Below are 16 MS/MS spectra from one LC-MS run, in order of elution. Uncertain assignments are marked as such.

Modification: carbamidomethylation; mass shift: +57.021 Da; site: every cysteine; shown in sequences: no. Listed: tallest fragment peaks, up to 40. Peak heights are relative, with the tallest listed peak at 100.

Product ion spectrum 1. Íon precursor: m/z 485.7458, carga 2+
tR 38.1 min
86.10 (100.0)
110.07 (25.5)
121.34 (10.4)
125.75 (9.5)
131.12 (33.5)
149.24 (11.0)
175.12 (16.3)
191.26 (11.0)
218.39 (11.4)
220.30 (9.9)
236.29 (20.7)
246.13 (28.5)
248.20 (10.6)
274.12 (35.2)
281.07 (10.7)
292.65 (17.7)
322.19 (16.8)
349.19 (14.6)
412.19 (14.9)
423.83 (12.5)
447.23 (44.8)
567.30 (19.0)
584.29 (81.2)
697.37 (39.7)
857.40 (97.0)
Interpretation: ICIHTNGR
Estimated confidence: firm
Error: -4.5 ppm | Measured neutral mass: 969.477 Da | Order taken from the database: T5-G7
Fragment matches: [(86.10, "Imm-L/I"), (110.07, "Imm-H"), (175.12, "y1"), (246.13, "a2"), (274.12, "b2"), (292.65, "y5^2"), (349.19, "y6^2"), (447.23, "y4"), (584.29, "y5"), (697.37, "y6"), (857.40, "y7")]

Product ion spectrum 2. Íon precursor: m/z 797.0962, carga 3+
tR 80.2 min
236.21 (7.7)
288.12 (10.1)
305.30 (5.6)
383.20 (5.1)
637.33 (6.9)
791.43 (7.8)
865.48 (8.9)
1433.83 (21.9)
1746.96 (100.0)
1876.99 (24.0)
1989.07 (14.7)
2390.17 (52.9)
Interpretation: EASLLEPTDKQPAAGLPGRPVSR
Estimated confidence: tentative
Measured neutral mass: 2388.267 Da
Fragment matches: [(288.12, "b3"), (383.20, "b4-H2O"), (791.43, "precursor-NH3^3"), (865.48, "y17-NH3^2"), (1433.83, "y14"), (1746.96, "y17"), (1989.07, "y19")]

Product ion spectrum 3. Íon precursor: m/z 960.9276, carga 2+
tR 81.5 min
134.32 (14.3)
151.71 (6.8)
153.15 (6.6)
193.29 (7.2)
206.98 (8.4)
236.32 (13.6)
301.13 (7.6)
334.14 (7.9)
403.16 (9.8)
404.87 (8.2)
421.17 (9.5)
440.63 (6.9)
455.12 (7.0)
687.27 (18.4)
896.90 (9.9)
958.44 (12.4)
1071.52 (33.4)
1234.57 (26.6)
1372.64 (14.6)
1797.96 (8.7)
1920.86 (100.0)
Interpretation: [+42.0106]-SFGSEHYLCSASSYRK
Estimated confidence: good
Error: -3.4 ppm | Measured neutral mass: 1919.841 Da | Order taken from the database: S1-G3, E5-H6, C9-K16
Fragment matches: [(334.14, "b3"), (403.16, "b4-H2O"), (421.17, "b4"), (687.27, "b6"), (958.44, "y8"), (1071.52, "y9"), (1234.57, "y10"), (1920.86, "precursor")]

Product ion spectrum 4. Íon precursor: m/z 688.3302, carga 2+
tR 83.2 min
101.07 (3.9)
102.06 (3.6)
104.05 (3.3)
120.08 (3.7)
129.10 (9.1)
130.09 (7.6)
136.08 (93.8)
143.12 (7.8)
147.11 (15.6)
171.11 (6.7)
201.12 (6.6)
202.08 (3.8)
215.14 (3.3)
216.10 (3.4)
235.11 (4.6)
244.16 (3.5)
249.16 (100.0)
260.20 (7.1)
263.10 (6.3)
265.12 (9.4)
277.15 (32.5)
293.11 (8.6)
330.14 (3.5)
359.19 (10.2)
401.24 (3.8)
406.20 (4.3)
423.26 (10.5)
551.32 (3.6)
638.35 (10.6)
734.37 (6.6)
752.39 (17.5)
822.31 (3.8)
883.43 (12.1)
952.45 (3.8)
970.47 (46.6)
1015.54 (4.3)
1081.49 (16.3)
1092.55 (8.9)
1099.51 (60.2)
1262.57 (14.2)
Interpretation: LYESMNSQYLK
Estimated confidence: firm
Error: -2.3 ppm | Measured neutral mass: 1374.646 Da | Order taken from the database: none
Fragment matches: [(101.07, "Imm-Q"), (102.06, "Imm-E"), (104.05, "Imm-M"), (129.10, "y1-H2O"), (130.09, "y1-NH3"), (136.08, "Imm-Y"), (147.11, "y1"), (202.08, "int(NS)"), (216.10, "int(SQ)"), (249.16, "a2"), (260.20, "y2"), (265.12, "int(YE-CO)"), (277.15, "b2"), (293.11, "int(YE)"), (330.14, "int(NSQ)"), (406.20, "b3"), (423.26, "y3"), (551.32, "y4"), (638.35, "y5"), (752.39, "y6"), (883.43, "y7"), (952.45, "y8-H2O"), (970.47, "y8"), (1081.49, "y9-H2O"), (1099.51, "y9"), (1262.57, "y10")]

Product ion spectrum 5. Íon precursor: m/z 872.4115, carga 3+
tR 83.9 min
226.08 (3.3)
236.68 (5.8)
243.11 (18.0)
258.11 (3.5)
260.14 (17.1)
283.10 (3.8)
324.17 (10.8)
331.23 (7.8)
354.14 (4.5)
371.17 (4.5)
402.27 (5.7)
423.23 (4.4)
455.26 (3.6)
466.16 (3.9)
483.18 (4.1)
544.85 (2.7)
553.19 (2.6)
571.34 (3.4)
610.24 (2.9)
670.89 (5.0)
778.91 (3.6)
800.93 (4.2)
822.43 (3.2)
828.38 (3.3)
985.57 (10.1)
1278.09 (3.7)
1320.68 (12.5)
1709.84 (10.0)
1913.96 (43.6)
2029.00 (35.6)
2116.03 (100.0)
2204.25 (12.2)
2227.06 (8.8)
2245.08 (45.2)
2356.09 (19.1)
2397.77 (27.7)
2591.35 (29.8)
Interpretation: AGNQESDWEEEQARPLGSTQAALK
Estimated confidence: good
Error: -5.1 ppm | Measured neutral mass: 2614.213 Da | Order taken from the database: A1-N3, W8-E11, Q12-A13, P15-Q20, A22-K24
Fragment matches: [(226.08, "b3-NH3"), (243.11, "b3"), (331.23, "y3"), (354.14, "b4-NH3"), (371.17, "b4"), (402.27, "y4"), (483.18, "b5-NH3"), (571.34, "y11^2"), (670.89, "y13^2"), (985.57, "y10"), (1913.96, "y17"), (2029.00, "y18"), (2116.03, "y19"), (2227.06, "y20-H2O"), (2245.08, "y20"), (2356.09, "y21-NH3")]

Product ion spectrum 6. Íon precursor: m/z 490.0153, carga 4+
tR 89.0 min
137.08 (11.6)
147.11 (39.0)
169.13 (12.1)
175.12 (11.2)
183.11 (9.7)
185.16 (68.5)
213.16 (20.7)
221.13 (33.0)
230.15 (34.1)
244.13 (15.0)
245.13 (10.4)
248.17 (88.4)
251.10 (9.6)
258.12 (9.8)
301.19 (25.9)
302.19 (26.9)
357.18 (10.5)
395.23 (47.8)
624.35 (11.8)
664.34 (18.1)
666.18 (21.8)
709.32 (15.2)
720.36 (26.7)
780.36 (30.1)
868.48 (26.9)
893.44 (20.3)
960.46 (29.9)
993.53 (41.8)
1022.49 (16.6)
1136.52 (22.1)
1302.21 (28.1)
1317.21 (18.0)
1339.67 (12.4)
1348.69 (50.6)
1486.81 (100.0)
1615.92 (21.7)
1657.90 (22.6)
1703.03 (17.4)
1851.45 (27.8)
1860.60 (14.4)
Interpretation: VIDKDGIHNLENITFTK
Estimated confidence: good
Error: +0.2 ppm | Measured neutral mass: 1956.032 Da | Order taken from the database: V1-I2, D3-N12, I13-T14, F15-T16
Fragment matches: [(147.11, "y1"), (185.16, "a2"), (213.16, "b2"), (230.15, "y2-H2O"), (357.18, "int(NLE)"), (395.23, "y3"), (1348.69, "b12")]

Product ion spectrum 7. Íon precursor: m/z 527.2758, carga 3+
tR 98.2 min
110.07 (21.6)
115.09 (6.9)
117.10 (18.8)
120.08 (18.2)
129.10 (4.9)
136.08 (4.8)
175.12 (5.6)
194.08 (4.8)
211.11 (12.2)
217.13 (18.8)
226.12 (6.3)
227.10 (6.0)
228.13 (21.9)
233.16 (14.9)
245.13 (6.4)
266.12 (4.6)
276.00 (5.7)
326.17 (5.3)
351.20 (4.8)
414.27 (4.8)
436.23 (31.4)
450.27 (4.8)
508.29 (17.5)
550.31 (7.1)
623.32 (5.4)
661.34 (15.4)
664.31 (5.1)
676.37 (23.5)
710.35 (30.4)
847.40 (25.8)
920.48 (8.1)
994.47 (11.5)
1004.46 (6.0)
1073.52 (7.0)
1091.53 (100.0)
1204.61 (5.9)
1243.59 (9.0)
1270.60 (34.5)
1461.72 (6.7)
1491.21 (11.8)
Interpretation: VQFIPFHSDLGYR at M+1
Estimated confidence: good
Measured neutral mass: 1578.806 Da (M+1 peak) | Order taken from the database: V1-Q2, L10-Y12
Fragment matches: [(110.07, "Imm-H"), (120.08, "Imm-F"), (136.08, "Imm-Y"), (175.12, "y1"), (211.11, "b2-NH3"), (217.13, "int(PF-CO)"), (228.13, "b2"), (245.13, "int(PF)"), (508.29, "y4"), (623.32, "y5"), (710.35, "y6"), (847.40, "y7"), (994.47, "y8"), (1073.52, "y9-H2O"), (1091.53, "y9"), (1204.61, "y10"), (1461.72, "y12-H2O")]

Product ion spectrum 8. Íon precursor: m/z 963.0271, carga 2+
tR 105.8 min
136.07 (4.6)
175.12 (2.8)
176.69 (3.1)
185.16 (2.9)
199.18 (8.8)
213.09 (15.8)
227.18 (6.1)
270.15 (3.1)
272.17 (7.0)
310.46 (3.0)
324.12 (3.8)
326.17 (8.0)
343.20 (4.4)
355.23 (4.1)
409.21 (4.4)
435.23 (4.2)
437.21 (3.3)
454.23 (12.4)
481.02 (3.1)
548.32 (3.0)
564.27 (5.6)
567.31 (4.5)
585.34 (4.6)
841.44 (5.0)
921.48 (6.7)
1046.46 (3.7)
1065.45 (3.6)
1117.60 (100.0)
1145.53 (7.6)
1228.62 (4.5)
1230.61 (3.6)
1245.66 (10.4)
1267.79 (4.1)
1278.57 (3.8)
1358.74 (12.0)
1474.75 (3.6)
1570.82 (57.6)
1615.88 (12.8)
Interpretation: LLQPDLQPVSASQLYPR
Estimated confidence: firm
Error: -1.1 ppm | Measured neutral mass: 1924.040 Da | Order taken from the database: P4-D5, P8-V9, S10-Q13
Fragment matches: [(136.07, "Imm-Y"), (175.12, "y1"), (199.18, "a2"), (213.09, "int(PD)"), (227.18, "b2"), (272.17, "y2"), (326.17, "int(PDL)"), (355.23, "b3"), (435.23, "y3"), (454.23, "int(LQPD)"), (548.32, "y4"), (567.31, "b5"), (841.44, "y15-NH3^2"), (921.48, "y8"), (1117.60, "y10"), (1245.66, "y11"), (1358.74, "y12"), (1570.82, "y14")]

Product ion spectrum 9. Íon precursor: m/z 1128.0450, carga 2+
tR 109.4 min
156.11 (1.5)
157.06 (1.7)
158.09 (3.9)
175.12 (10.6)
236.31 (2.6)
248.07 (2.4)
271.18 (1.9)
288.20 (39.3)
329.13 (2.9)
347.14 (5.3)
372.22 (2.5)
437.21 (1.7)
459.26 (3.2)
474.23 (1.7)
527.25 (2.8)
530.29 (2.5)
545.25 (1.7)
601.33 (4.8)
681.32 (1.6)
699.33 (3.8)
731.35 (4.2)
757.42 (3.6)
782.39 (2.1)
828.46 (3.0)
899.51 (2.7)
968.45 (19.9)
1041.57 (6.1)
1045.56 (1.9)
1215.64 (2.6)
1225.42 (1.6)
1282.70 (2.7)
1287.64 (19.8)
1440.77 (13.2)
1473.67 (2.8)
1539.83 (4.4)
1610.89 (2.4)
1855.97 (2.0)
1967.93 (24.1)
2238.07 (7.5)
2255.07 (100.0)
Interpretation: CSVIRDSLLQDGEFTMDLR
Estimated confidence: good
Error: +1.4 ppm | Measured neutral mass: 2254.075 Da | Order taken from the database: C1-S2, I4-D6, S7-D11, G12-E13, F14-D17
Fragment matches: [(158.09, "y1-NH3"), (175.12, "y1"), (248.07, "b2"), (271.18, "y2-NH3"), (288.20, "y2"), (329.13, "b3-H2O"), (347.14, "b3"), (731.35, "b6"), (782.39, "y6"), (968.45, "y8"), (1287.64, "b11"), (2255.07, "precursor")]

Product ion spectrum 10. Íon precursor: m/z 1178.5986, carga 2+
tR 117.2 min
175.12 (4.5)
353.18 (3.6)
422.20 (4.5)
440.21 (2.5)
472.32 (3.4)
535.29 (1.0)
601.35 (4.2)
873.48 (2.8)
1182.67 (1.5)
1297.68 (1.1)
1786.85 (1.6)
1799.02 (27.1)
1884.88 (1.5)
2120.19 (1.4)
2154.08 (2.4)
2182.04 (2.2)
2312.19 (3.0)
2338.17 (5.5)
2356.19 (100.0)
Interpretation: [-17.0265]-QIQSLTCEVDGLRGTNEALLR
Estimated confidence: good
Error: -1.1 ppm | Measured neutral mass: 2355.183 Da | Order taken from the database: Q1-Q3, L5-R13, G14-E17, A18-L20
Fragment matches: [(175.12, "y1"), (353.18, "b3"), (422.20, "b4-H2O"), (440.21, "b4"), (472.32, "y4"), (535.29, "b5-H2O"), (873.48, "y8"), (1182.67, "y11-NH3"), (1297.68, "y12-NH3"), (1884.88, "b17"), (2356.19, "precursor")]

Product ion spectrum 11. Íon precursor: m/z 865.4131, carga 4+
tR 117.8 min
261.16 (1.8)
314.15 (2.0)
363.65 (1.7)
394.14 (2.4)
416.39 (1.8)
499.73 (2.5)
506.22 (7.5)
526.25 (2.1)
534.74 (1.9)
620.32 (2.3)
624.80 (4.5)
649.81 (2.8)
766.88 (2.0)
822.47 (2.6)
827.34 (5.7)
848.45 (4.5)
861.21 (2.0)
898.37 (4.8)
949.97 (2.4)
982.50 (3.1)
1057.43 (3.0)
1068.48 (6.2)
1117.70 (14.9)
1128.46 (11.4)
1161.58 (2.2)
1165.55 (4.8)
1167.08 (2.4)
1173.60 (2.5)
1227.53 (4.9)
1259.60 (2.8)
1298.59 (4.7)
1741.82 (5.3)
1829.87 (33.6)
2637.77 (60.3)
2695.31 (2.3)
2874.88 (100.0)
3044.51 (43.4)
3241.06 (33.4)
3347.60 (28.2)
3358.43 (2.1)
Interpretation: TEPVAEEGEDAVAMLSAPETLTEEEQEELRR
Estimated confidence: tentative
Measured neutral mass: 3457.623 Da
Fragment matches: [(766.88, "y12^2"), (949.97, "y16-H2O^2"), (1057.43, "b10"), (1128.46, "b11"), (1227.53, "b12"), (1741.82, "y14-NH3"), (1829.87, "y15")]

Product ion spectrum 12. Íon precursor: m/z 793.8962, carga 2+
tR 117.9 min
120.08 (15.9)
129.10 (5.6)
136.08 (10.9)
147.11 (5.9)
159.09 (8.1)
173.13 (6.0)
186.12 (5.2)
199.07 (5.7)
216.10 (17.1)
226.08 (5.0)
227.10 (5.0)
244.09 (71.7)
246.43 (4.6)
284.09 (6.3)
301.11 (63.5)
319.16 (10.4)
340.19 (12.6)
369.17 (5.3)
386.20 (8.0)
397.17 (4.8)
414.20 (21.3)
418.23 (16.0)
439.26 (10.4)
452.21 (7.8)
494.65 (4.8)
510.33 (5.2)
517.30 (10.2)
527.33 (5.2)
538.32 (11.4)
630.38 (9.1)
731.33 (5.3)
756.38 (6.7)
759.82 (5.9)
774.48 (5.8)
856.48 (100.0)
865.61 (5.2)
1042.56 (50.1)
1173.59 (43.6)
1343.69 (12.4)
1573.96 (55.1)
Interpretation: NEGLMWPELVVGDK
Estimated confidence: firm
Error: -2.0 ppm | Measured neutral mass: 1585.778 Da | Order taken from the database: N1-E2, P7-E8, G12-D13
Fragment matches: [(129.10, "y1-H2O"), (147.11, "y1"), (159.09, "Imm-W"), (216.10, "a2"), (226.08, "b2-H2O"), (227.10, "int(PE)"), (244.09, "b2"), (284.09, "b3-NH3"), (301.11, "b3"), (319.16, "y3"), (340.19, "int(PEL)"), (386.20, "a4"), (397.17, "b4-NH3"), (414.20, "b4"), (418.23, "y4"), (439.26, "int(PELV)"), (517.30, "y5"), (538.32, "int(PELVV)"), (630.38, "y6"), (856.48, "y8"), (1042.56, "y9"), (1173.59, "y10")]

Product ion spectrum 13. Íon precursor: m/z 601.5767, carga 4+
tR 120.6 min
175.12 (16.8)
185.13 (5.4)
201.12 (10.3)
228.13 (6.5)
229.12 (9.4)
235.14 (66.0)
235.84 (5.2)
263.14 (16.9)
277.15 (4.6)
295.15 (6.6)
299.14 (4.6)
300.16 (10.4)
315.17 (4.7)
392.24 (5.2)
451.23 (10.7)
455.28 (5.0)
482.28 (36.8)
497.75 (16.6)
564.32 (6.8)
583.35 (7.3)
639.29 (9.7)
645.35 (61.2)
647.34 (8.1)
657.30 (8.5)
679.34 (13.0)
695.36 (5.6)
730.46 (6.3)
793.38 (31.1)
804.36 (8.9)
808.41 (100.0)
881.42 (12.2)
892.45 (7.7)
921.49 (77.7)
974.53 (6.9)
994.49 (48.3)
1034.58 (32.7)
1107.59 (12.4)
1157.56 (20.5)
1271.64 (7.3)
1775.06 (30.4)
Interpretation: VYLAGHNTTLADILLYYGLHR
Estimated confidence: good
Error: +1.3 ppm | Measured neutral mass: 2402.278 Da | Order taken from the database: V1-Y2, L3-I13, G18-H20
Fragment matches: [(175.12, "y1"), (185.13, "int(LA)"), (201.12, "int(DI-CO)"), (229.12, "int(DI)"), (235.14, "a2"), (263.14, "b2"), (277.15, "int(YL)"), (295.15, "y2-NH3"), (300.16, "int(LAD)"), (482.28, "y4"), (645.35, "y5"), (808.41, "y6"), (921.49, "y7"), (1034.58, "y8")]

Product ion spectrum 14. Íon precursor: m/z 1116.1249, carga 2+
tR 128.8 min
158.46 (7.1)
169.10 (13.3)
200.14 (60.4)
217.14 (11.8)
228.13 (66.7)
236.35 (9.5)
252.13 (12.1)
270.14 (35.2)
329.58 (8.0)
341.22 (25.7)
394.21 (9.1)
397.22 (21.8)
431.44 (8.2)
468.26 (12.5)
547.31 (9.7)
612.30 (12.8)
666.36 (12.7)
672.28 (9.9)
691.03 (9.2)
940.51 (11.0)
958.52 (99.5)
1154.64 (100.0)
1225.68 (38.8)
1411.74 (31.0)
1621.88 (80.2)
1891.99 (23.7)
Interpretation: NILPATPIWAPVPNLSAELSK
Estimated confidence: good
Error: -0.4 ppm | Measured neutral mass: 2230.235 Da | Order taken from the database: N1-I2, P4-T6, P7-I8, P11-V12, P13-S16, A17-K21
Fragment matches: [(169.10, "int(PA)"), (200.14, "a2"), (228.13, "b2"), (252.13, "int(PAT-H2O)"), (270.14, "int(PAT)"), (341.22, "b3"), (397.22, "int(PIW)"), (468.26, "int(PIWA)"), (547.31, "y5"), (612.30, "int(PNLSAE)"), (666.36, "int(PATPIW)"), (940.51, "y9-H2O"), (958.52, "y9"), (1154.64, "y11"), (1225.68, "y12"), (1411.74, "y13"), (1621.88, "y15")]

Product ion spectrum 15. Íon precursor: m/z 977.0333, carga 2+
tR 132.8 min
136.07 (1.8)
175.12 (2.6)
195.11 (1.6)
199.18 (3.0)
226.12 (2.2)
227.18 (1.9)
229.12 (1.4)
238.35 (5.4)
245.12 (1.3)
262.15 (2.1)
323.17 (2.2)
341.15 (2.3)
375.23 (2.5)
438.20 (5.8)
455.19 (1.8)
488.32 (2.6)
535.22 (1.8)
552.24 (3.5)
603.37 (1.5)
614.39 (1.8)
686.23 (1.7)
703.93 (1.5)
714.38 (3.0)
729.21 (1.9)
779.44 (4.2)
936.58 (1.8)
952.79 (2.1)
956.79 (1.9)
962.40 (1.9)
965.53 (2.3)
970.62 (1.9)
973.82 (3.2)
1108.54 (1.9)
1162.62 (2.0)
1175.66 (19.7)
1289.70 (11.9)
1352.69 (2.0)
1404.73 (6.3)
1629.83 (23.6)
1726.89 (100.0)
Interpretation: LLPPQDNPLWQYLLSR
Estimated confidence: firm
Error: +0.0 ppm | Measured neutral mass: 1952.052 Da | Order taken from the database: P4-Q5, P8-L9, Q11-Y12
Fragment matches: [(136.07, "Imm-Y"), (175.12, "y1"), (195.11, "int(PP)"), (199.18, "a2"), (226.12, "int(PQ)"), (227.18, "b2"), (245.12, "y2-NH3"), (262.15, "y2"), (323.17, "int(PPQ)"), (341.15, "int(PQD)"), (375.23, "y3"), (438.20, "int(PPQD)"), (488.32, "y4"), (552.24, "int(PPQDN)"), (779.44, "y6"), (965.53, "y7"), (1175.66, "y9"), (1289.70, "y10"), (1404.73, "y11"), (1629.83, "y13"), (1726.89, "y14")]

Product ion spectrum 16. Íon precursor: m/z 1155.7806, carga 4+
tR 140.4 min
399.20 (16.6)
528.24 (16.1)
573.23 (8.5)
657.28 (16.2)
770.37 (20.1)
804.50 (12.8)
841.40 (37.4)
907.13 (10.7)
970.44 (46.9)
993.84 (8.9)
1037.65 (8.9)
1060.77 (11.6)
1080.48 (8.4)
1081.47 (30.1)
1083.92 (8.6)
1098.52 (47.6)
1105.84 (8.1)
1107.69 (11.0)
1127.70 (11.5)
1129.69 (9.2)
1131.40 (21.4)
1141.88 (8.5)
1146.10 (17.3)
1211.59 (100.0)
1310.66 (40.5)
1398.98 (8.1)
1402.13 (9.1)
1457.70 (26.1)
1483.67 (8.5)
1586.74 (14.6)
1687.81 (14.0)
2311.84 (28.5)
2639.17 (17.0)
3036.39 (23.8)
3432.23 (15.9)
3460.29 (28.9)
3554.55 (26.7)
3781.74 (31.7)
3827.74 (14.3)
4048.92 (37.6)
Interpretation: ANQDSGPGLNLEEFIAFEHPEEVDYMTEFVIQEALEEHDK
Estimated confidence: good
Error: -0.6 ppm | Measured neutral mass: 4619.093 Da | Order taken from the database: A1-G6, P7-D24, Y25-M26, H38-K40
Fragment matches: [(399.20, "y3"), (528.24, "y4"), (573.23, "b6"), (657.28, "y5"), (770.37, "y6"), (841.40, "y7"), (970.44, "y8"), (1080.48, "y9-H2O"), (1081.47, "y9-NH3"), (1098.52, "y9"), (1211.59, "y10"), (1310.66, "y11"), (1457.70, "y12"), (1586.74, "y13"), (1687.81, "y14"), (2639.17, "b24")]

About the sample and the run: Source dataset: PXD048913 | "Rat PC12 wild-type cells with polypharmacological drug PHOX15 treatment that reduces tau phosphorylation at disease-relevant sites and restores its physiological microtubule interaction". organism=Rattus norvegicus. Digestion of the proteins employed trypsin. Measured on Q Exactive.